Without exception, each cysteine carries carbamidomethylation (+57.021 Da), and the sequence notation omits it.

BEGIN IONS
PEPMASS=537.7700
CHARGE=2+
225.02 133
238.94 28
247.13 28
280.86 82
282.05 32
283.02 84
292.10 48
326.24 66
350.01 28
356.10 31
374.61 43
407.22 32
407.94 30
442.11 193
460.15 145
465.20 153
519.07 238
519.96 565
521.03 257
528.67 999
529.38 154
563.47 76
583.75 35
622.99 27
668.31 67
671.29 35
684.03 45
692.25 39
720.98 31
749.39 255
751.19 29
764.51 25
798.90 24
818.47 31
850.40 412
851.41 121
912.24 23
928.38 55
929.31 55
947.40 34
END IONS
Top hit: SHTGERPYK
P(correct): 0.99
Cleavages seen: 4 of 8
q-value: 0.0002
Measured neutral mass: 1073.525 Da
Order not shown by the fragments: S1-H2, G4-R6, P7-Y8
Identified fragments:
mz,ion
407.22,y3+
749.39,y6+
850.40,y7+
225.02,b2+
326.24,b3+
668.31,b6+
928.38,b8+
465.20,b8++
292.10,y2-H2O+
528.67,prec-H2O++
851.41,y7+ iso1

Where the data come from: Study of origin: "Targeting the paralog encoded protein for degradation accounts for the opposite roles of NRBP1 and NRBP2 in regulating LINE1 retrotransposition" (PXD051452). Sample: Homo sapiens. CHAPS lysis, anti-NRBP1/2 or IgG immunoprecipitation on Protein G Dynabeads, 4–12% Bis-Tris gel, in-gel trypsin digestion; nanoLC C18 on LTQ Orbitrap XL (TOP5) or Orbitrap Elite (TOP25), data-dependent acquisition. Sample conditions: strain: MCF-7; material: cells; extract: immunoprecipitate, in-gel trypsin digest. Protease for the digest: trypsin. The fragment scans are low resolution (about ±0.5 m/z).